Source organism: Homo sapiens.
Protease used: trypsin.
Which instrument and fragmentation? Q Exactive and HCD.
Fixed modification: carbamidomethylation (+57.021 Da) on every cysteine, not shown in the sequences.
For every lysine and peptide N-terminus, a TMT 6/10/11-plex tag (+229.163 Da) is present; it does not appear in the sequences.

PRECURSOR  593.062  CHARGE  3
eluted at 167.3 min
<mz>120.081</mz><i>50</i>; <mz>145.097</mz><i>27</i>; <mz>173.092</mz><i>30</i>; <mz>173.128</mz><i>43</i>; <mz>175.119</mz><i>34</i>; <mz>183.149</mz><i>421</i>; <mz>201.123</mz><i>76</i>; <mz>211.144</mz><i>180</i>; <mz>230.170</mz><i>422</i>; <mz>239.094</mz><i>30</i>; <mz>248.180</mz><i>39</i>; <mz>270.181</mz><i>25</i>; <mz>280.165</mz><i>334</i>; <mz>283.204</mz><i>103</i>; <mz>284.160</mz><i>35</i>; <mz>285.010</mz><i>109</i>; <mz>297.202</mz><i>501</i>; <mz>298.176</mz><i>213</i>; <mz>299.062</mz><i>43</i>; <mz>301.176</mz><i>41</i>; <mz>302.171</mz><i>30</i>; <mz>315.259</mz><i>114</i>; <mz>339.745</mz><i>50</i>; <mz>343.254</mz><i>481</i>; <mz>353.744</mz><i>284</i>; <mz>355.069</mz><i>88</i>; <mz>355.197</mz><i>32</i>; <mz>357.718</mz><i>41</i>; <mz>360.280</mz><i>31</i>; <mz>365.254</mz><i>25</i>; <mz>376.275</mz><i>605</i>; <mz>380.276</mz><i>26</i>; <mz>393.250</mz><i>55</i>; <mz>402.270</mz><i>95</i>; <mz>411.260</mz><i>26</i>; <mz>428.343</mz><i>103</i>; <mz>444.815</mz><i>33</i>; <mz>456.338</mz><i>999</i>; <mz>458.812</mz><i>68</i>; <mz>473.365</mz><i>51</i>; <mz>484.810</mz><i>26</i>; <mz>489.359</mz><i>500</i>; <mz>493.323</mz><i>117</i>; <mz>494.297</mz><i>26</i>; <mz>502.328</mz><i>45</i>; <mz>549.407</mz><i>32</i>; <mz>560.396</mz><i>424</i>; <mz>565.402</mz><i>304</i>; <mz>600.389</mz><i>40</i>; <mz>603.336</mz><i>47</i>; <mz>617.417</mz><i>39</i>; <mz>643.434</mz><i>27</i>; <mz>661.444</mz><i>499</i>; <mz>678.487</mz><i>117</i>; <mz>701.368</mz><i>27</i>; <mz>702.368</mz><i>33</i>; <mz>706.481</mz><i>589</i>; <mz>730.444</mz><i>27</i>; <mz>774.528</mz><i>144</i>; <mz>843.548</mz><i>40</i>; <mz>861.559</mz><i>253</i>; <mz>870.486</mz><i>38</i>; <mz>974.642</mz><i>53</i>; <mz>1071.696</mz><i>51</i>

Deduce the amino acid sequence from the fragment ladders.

With a charge of 3+, the precursor at m/z 593.062 amounts to 1776.164 Da as a neutral molecule.

Series: y; read from: C-terminus; start: water plus a proton (19.018):
y1 376.275: +357.257 = K(+229.16)
y2 489.359: +113.084 = L/I
y3 560.396: +71.037 = A
y4 661.444: +101.048 = T
y5 774.528: +113.084 = L/I
y6 861.559: +87.031 = S
y7 974.642: +113.083 = L/I
y8 1071.696: +97.054 = P
Taking the last y ion from MH+ leaves 705.48 = an open gap

b ladder as read from the N-terminus, with a proton (1.007) as the base:
b1 343.254: +342.247 = L/I with the terminal +229.16
b2 456.338: +113.084 = L/I
b4 706.481: +250.143 = a gap that fits H + L/I (order open)

Combined: LL[gap 250.143]PLSLTALK. These steps give only the mass of each gap. I and L are not distinguished.

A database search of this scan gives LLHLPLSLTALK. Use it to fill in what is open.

- HL: calculated 250.143, observed 250.143
Calculated mass 1776.164 Da; observed 1776.164 Da.

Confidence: confident
Fragment matches: 145.097 internal TA-CO, 173.092 internal TA, 173.128 internal LS-CO, 183.149 internal LP-CO, 201.123 internal LS, 211.144 internal LP, 230.170 cleaved tag, 280.165 internal PLS-H2O, 284.160 internal SLT-H2O, 297.202 b3++, 298.176 internal PLS, 302.171 internal SLT, 315.259 a1, 343.254 b1, 353.744 b4++, 376.275 y1, 402.270 b5++, 411.260 internal LPLS, 428.343 a2, 456.338 b2, 458.812 b6++, 489.359 y2, 493.323 b7-H2O++, 502.328 b7++, 560.396 y3, 565.402 a3, 600.389 b9-H2O++, 643.434 y4-H2O, 661.444 y4, 678.487 a4, 706.481 b4, 774.528 y5, 843.548 y6-H2O, 861.559 y6, 974.642 y7, 1071.696 y8